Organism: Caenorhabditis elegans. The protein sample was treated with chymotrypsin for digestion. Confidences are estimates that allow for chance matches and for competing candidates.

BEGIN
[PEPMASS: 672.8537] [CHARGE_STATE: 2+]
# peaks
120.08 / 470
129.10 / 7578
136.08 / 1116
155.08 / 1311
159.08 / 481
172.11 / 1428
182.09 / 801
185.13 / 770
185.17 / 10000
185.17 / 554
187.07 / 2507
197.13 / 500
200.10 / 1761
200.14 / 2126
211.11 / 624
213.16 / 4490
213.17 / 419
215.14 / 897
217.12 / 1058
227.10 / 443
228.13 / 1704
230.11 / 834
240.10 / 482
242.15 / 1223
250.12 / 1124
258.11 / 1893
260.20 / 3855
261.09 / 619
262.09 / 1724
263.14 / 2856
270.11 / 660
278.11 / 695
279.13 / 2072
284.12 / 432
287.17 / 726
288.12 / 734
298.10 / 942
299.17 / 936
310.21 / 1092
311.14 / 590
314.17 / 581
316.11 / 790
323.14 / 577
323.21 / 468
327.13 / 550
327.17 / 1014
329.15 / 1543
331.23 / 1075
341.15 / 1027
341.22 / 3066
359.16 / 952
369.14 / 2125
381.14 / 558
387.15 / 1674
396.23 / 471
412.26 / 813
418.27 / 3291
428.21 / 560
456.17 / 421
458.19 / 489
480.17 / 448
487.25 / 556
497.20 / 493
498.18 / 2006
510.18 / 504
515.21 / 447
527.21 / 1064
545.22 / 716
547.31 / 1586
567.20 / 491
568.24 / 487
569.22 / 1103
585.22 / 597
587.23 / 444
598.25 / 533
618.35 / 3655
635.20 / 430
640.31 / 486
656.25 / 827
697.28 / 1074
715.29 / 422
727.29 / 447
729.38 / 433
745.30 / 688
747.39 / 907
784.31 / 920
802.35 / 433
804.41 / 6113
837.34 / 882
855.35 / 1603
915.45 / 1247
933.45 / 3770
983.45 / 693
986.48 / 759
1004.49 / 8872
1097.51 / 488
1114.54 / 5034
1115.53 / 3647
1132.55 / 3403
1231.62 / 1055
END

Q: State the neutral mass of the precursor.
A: Result 1343.693 Da; calc: (m/z − 1.00728) × 2.

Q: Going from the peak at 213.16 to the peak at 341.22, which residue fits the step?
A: The difference is 128.06, which corresponds to glutamine (Q), residue mass 128.06.

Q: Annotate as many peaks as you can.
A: y2 +KL = 260.20 | y3 +A = 331.23 | y4 +S = 418.27 | y5 +E = 547.31 | y6 +A = 618.35 | y7 +E = 747.39 | y8 +G = 804.41 | y9 +E = 933.45 | y10 +A = 1004.49 | y11 +Q = 1132.55 | y12 +V = 1231.62 | b2 +IV = 213.16 | b3 +Q = 341.22 | b4 +A = 412.26 | y7-H2O = 729.38 | y9-H2O = 915.45 | y10-H2O = 986.48 | y11-H2O = 1114.54 | y11-NH3 = 1115.53 | b3-H2O = 323.21 | a2 = 185.17 | internal SA = 159.08 | internal QA-CO = 172.11 | internal EG = 187.07 | internal QA = 200.10 | internal AK = 200.14 | internal VQ = 228.13 | internal AEG-H2O = 240.10 | internal AEG = 258.11 | internal AES-H2O = 270.11 | internal SAK = 287.17 | internal AES = 288.12 | internal EGE-H2O = 298.10 | internal VQA = 299.17 | internal QAE-H2O = 311.14 | internal EGE = 316.11 | internal QAE = 329.15 | internal AESA = 359.16 | internal AEGE = 387.15 | internal VQAE = 428.21

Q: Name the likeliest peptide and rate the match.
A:
1. IVQAEGEAESAKL, almost certain

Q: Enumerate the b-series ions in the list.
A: b2, b3 and b4.

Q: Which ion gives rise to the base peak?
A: The peak at m/z 185.17 is assigned to a2, which represents the first 2 residues (IV), charge 1+, minus CO.

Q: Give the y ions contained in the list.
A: y2, y3, y4, y5, y6, y7, y8, y9, y10, y11 and y12.

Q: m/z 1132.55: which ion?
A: The ion y11 gives the peak at m/z 1132.55; it corresponds to the last 11 residues (QAEGEAESAKL), charge 1+.